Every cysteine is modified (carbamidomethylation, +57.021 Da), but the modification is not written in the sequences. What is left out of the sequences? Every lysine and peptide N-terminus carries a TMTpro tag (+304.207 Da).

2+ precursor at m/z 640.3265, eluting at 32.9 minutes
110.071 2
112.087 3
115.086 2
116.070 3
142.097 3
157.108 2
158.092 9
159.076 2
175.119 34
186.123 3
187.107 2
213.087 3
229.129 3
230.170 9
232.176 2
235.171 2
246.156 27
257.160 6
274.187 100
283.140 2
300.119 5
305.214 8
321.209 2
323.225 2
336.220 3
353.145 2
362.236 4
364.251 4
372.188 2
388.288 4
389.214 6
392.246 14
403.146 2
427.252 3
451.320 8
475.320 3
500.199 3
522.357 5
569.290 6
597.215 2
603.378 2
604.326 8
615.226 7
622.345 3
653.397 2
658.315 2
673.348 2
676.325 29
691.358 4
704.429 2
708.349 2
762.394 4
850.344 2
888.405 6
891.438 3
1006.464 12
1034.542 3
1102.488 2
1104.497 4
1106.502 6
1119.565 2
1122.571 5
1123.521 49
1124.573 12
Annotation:
mz,ion
175.119,y1
274.187,y2
389.214,y3
762.394,b4
891.438,b5
1006.464,b6
157.108,y1-H2O
158.092,y1-NH3
257.160,y2-NH3
372.188,y3-NH3
112.087,Imm-R-NH3
305.214,cleaved tag
What it could be: {"AQEEEDVR": "very likely, 95%"}
Mods: only the fixed ones | Chemical formula: C46[13C]7H87N13[15N]2O21 | Monoisotopic mass: 1278.6376 Da | Explained intensity: 39% | Cleavages seen: 4 of 7 | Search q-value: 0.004 | From protein: Protein archease (Zbtb8os, Q505B7) | Protein's organism: Mus musculus | Neutral mass: 1278.638 Da

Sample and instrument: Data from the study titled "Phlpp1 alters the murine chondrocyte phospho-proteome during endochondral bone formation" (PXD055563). Organism of origin: Mus musculus. Sample conditions: material: chondrocytes; extract: total protein (unenriched); fraction: 05. Enzymatic digestion was performed using trypsin. Tandem mass spectra were obtained on Orbitrap Fusion Lumos.